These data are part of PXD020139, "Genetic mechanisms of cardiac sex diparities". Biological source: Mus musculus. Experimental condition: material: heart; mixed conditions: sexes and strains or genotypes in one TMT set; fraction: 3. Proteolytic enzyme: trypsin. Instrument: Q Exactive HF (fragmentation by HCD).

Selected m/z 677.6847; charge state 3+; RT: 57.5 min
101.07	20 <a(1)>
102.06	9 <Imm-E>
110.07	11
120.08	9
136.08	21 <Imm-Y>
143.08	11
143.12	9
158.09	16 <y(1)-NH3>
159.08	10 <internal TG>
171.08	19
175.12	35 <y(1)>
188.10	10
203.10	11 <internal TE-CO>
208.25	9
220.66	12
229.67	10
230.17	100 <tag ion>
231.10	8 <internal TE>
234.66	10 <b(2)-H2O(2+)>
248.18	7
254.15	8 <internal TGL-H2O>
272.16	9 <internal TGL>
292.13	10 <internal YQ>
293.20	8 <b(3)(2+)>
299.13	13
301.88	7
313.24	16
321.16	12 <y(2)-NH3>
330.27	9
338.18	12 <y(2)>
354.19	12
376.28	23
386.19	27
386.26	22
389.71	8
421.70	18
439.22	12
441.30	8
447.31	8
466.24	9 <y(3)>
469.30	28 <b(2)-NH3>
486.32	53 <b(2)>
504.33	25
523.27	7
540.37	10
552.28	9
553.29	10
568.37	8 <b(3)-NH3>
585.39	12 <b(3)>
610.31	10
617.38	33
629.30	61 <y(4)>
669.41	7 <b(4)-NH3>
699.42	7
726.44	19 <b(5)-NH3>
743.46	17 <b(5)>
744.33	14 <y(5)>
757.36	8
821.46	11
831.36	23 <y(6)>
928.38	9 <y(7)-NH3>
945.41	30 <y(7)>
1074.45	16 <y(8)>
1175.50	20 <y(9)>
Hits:
1) QK[TMT6plex]VTGLTENSDYQYR (confidence 0.99)
Mods: a TMT 6/10/11-plex tag on K2
Chemical formula: C85[13C]4H140N23[15N]O30
Monoisotopic mass: 2030.0272 Da
Error: +2.5 ppm
Matched intensity: 60%
Protein's organism: Mus musculus
Precursor neutral mass: 2030.032 Da
Stretches of unproven order: Q1-K2, T4-G5